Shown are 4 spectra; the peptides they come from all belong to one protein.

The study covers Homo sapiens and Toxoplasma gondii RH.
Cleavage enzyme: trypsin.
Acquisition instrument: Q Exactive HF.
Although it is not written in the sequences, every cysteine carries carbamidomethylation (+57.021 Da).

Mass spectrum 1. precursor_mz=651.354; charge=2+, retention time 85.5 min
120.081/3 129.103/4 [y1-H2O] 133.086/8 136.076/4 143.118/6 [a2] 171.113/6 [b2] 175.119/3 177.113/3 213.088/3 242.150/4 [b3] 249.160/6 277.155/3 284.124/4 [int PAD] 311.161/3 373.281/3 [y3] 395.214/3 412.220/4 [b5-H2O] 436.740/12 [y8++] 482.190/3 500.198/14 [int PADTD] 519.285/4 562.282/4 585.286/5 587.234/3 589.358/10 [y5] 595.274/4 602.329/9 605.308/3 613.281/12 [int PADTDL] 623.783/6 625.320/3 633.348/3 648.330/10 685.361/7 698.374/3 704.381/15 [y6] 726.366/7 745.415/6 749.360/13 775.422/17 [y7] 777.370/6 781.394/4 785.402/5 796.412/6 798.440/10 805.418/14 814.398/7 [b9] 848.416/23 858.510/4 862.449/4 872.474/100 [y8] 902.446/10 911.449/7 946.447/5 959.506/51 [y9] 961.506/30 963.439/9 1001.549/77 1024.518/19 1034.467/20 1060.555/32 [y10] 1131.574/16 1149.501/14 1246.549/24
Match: GLATSPADTDLLK (prob. 99%)

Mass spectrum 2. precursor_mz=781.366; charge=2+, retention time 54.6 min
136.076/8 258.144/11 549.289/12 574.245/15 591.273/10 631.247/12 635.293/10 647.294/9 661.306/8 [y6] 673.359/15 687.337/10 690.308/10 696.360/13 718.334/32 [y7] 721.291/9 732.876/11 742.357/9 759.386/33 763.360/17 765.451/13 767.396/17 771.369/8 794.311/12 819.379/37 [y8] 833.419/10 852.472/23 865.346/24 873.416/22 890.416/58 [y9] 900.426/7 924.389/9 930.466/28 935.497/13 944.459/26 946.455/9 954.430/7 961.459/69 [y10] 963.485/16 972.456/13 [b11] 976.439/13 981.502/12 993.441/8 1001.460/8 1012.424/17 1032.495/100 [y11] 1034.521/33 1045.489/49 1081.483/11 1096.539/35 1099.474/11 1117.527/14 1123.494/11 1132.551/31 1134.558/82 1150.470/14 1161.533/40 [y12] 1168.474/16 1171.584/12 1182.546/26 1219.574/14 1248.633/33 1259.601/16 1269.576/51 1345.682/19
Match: DATLEAAATGASACPR (prob. 90%)
Further peaks fit a co-eluting peptide: YQSHDYAFSSVEK (2+), giving y5 = 549.289, b5 = 631.247, y6 = 696.360, y7 = 767.396, b6 = 794.311, b7 = 865.346, b8 = 1012.424, y9 = 1045.489, y10 = 1182.546, y11 = 1269.576

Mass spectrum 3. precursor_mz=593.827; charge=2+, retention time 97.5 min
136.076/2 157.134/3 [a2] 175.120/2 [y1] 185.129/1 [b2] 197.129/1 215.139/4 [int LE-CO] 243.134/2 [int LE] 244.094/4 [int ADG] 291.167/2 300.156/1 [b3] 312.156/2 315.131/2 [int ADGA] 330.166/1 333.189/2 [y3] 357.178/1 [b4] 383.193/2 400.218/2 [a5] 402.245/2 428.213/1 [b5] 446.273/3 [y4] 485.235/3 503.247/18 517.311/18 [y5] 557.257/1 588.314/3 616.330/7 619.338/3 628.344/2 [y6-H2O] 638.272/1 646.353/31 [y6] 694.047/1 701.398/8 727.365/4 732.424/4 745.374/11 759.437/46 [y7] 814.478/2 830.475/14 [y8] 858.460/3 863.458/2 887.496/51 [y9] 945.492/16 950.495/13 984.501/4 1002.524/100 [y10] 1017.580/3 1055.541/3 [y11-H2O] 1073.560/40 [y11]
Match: LADGALEALSAR (prob. 99%)

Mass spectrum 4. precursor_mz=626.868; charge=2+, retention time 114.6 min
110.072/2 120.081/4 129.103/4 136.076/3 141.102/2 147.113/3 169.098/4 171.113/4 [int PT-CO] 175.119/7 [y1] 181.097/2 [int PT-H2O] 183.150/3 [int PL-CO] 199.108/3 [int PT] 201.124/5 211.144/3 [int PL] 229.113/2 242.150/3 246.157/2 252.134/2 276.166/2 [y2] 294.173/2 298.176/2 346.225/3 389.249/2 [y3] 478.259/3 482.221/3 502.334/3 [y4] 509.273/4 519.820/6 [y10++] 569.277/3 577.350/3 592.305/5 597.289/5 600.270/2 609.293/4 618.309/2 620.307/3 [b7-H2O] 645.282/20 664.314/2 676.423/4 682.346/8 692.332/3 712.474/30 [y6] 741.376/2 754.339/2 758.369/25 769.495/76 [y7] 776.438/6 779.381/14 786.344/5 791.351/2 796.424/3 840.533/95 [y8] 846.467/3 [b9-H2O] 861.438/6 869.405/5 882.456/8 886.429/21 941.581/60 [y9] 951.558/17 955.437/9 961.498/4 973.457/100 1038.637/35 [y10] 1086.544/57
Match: VDPTAGPLLLTR (prob. 99%)

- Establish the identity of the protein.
  DnaK family domain containing protein (BN1205_012935, A0A125YRM9, Toxoplasma gondii).

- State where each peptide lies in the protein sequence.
  DATLEAAATGASACPR (19-34), VDPTAGPLLLTR (260-271), LADGALEALSAR (529-540), GLATSPADTDLLK (790-802).

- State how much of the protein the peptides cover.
  A total of 53 of 827 residues (6%).